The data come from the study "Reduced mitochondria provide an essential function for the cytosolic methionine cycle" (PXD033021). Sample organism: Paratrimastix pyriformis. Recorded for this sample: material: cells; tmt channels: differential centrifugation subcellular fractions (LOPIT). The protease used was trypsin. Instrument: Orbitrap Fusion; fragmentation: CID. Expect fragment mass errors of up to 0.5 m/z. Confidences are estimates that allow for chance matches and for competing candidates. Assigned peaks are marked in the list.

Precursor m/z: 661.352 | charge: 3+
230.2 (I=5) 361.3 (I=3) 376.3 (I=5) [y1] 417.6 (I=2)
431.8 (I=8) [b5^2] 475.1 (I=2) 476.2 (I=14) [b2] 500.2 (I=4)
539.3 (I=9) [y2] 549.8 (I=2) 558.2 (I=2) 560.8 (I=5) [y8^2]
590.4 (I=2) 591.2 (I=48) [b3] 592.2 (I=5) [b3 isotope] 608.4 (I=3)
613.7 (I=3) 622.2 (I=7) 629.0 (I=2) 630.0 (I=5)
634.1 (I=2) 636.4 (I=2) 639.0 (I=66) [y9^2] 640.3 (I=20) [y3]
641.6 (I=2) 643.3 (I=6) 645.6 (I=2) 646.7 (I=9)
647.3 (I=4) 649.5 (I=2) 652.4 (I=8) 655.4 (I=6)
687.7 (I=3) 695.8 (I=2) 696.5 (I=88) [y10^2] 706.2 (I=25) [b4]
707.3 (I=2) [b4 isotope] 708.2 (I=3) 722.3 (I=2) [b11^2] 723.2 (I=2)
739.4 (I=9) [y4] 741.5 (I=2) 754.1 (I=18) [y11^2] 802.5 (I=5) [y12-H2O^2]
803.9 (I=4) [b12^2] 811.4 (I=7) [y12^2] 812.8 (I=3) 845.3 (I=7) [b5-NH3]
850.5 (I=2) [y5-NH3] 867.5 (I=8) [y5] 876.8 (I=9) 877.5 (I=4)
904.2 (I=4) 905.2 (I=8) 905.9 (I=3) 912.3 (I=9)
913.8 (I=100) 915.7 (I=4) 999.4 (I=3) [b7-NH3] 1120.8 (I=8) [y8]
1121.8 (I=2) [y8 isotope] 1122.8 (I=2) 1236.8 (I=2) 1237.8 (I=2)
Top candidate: [TMT6plex]-MDN[Deamidated]DRPGVQVTYK[TMT6plex]
Chance of being right: 99%
Mods: a TMT 6/10/11-plex tag on the N-terminus, deamidation on N3 and a TMT 6/10/11-plex tag on K13 | Molecular formula: C80[13C]8H142N20[15N]2O27S | Intensity explained: 60% | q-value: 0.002 | Observed mass: 1981.034 Da